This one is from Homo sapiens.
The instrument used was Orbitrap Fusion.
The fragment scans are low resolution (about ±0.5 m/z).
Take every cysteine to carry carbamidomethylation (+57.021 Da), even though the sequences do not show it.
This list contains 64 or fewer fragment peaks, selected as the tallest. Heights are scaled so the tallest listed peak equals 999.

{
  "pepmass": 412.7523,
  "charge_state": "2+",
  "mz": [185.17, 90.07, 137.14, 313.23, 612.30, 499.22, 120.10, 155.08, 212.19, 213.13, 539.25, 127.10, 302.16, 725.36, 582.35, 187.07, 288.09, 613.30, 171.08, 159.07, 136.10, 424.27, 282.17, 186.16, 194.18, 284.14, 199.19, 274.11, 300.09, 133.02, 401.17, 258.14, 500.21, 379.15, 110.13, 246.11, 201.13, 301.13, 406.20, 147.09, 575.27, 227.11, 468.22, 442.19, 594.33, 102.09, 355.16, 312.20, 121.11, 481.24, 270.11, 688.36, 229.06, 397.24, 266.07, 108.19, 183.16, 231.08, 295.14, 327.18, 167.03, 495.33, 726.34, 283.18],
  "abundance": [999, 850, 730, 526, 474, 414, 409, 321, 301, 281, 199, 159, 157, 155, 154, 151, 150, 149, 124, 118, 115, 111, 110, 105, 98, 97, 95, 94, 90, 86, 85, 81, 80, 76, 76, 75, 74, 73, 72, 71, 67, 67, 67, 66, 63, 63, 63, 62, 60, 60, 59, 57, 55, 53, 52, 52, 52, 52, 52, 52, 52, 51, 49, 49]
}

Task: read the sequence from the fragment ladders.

A precursor at m/z 412.7523 with charge 2+ means a neutral mass of 823.490 Da.

With water plus a proton (19.018) as the starting point, the y ladder from the C-terminus reads:
y 155.08: +136.06 = a gap, not read here
y 212.19: +57.11 = G
y 313.23: +101.04 = T
y 442.19: +128.96 = E
y 499.22: +57.03 = G
y 612.30: +113.08 = L/I
y 725.36: +113.06 = L/I
Delta (MH+ - last y): 99.14 = V

Combined: VLLGETG[136.06 Da]. These steps give only the mass of each gap. Leu and Ile weigh the same, so both are written L.

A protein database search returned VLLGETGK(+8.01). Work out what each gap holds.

The gap of 136.06 is K(+8.01), calculated 136.109.
Its calculated mass is 823.489 Da, and the precursor gives 823.490.

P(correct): 0.99
Annotation: 155.08 is y1; 212.19 is y2; 313.23 is y3; 442.19 is y4; 499.22 is y5; 612.30 is y6; 725.36 is y7; 213.13 is b2; 137.14 is y1-H2O; 194.18 is y2-H2O; 295.14 is y3-H2O; 481.24 is y5-H2O; 594.33 is y6-H2O; 185.17 is a2; 500.21 is y5 iso1; 726.34 is y7 iso1